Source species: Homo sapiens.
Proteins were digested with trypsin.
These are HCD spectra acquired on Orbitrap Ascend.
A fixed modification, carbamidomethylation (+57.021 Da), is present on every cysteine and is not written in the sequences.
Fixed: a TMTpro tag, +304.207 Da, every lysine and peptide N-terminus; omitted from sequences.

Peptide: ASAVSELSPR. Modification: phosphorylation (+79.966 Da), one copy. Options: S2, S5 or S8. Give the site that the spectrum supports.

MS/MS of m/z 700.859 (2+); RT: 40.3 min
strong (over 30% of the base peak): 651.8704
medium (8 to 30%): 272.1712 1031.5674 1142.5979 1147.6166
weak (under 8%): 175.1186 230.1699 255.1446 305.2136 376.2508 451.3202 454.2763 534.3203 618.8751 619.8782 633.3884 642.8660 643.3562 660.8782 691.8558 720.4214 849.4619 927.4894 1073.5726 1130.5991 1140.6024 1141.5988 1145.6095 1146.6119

The peptide is ASAVSELS(+79.97)PR; the site is S8. b5 at 720.4214 and b6 at 849.4619 will fit S8 but will not fit S5. S8 accounts for b3 at 534.3203, b4 at 633.3884 and b6 at 849.4619, which S2 cannot do.

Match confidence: 99%
Peak identities: 175.1186 is y1 | 255.1446 is y2-NH3 | 272.1712 is y2 | 305.2136 is intact tag | 376.2508 is b1 | 454.2763 is y4-H3PO4 | 534.3203 is b3 | 633.3884 is b4 | 651.8704 is precursor-H3PO4++ | 691.8558 is precursor-H2O++ | 720.4214 is b5 | 849.4619 is b6 | 927.4894 is y9-H3PO4 | 1031.5674 is b8-H3PO4